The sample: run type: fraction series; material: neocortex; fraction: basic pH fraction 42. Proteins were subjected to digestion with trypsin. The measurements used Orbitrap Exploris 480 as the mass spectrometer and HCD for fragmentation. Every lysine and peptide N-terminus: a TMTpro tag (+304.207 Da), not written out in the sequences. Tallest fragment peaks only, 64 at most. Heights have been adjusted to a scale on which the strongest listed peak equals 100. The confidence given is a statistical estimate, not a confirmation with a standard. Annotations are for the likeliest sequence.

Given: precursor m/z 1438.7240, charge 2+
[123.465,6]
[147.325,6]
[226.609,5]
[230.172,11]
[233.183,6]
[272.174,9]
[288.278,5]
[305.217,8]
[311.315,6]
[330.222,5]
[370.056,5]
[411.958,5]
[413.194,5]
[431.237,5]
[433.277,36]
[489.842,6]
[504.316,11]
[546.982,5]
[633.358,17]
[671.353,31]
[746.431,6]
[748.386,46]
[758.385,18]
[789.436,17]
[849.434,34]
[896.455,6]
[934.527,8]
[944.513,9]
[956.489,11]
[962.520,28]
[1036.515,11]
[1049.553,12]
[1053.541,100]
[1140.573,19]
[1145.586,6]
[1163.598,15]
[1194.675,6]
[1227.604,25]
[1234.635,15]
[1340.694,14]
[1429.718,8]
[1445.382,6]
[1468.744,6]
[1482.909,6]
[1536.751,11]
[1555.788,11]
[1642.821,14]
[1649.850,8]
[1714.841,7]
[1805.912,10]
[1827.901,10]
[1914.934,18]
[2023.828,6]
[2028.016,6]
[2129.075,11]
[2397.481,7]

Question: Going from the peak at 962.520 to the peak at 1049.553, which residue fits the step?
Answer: For a gap of 87.033, the match is serine (S), with residue mass 87.032.

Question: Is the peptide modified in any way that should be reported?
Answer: None to report.

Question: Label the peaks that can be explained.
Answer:
272.17: y2 +PR
671.35: y6
758.39: y7 +S
956.49: y9 +PT
1053.54: y10 +P
1140.57: y11 +S
1227.60: y12 +S
1340.69: y13 +L
1468.74: y14 +Q
1555.79: y15 +S
1642.82: y16 +S
1827.90: y18 +NA
1914.93: y19 +S
2028.02: y20 +I
2129.08: y21 +T
433.28: b1 +Q
504.32: b2 +A
633.36: b3 +E
748.39: b4 +D
849.43: b5 +T
962.52: b6 +I
1049.55: b7 +S
1163.60: b8 +N
1234.64: b9 +A
1536.75: b12 +SSQ
1649.85: b13 +L
1036.52: y10-NH3
944.51: b6-H2O
1145.59: b8-H2O
1805.91: b15-H2O
934.53: a6
1429.72: prec-H2O++
305.22: intact tag

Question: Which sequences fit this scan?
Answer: QAEDTISNASSQLSSPPTSPQSSPR
Estimated confidence: almost certain
Alternatives: n/a

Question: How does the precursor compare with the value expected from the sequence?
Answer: By calculation the m/z is 1438.7133, which means an error of +7.4 ppm.

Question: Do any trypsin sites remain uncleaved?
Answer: None.

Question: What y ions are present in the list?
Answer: y2, y6, y7, y9, y10, y11, y12, y13, y14, y15, y16, y18, y19, y20 and y21.